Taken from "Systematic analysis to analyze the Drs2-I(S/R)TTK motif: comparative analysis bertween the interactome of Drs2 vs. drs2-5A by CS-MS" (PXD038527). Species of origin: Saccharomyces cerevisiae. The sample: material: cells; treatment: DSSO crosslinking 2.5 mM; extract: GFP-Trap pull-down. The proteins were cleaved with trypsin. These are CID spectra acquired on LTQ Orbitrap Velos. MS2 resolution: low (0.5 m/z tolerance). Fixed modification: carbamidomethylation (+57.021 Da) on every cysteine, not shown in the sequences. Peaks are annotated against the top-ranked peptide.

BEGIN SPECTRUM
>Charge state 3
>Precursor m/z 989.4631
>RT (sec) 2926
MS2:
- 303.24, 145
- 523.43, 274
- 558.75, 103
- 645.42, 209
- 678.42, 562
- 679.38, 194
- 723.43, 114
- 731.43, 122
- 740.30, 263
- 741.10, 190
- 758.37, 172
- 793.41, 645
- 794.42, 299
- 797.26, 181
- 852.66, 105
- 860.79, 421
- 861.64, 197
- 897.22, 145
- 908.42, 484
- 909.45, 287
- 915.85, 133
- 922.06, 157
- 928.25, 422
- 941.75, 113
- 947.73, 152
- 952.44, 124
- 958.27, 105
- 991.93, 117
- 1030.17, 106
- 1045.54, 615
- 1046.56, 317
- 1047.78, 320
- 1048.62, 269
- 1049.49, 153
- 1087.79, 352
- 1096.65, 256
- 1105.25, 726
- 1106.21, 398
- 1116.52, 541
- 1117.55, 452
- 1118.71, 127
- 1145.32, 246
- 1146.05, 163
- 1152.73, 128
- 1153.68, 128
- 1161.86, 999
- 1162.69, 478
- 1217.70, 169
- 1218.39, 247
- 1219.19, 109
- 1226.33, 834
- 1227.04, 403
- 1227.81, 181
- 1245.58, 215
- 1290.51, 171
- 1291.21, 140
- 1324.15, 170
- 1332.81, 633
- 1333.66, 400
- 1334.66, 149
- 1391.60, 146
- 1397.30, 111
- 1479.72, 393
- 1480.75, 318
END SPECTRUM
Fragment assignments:
303.24 → y2
523.43 → y8²⁺
558.75 → y9²⁺
645.42 → b6
678.42 → y5
679.38 → y5+i
740.30 → b7-H2O or y12²⁺
758.37 → b7
793.41 → y6
794.42 → y6+i
797.26 → y13²⁺
852.66 → b16-H2O²⁺ or y14-H2O²⁺
897.22 → y15²⁺
908.42 → y7
909.45 → y7+i
947.73 → y16²⁺
952.44 → b18-H2O²⁺
1030.17 → b19²⁺
1045.54 → y8
1046.56 → y8+i
1047.78 → y18²⁺
1087.79 → b20²⁺
1105.25 → y19²⁺
1116.52 → y9
1117.55 → y9+i
1145.32 → b21²⁺
1152.73 → y20-H2O²⁺
1161.86 → y20²⁺
1226.33 → y21²⁺
1245.58 → y10 or b12
1290.51 → y22²⁺
1332.81 → b24²⁺
1391.60 → y24²⁺
1479.72 → y12
1480.75 → y12+i
Leading candidate: ANSDKELNNSTAEIFSEAHDDFVEKR (confidence 99%)
Theoretical neutral mass: 2965.3690 Da | Precursor error: -0.5 ppm | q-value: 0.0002 | Protein: Phospholipid-transporting ATPase DRS2 (DRS2, P39524) | Location: 273-298 | Species: Saccharomyces cerevisiae | Neutral mass: 2965.367 Da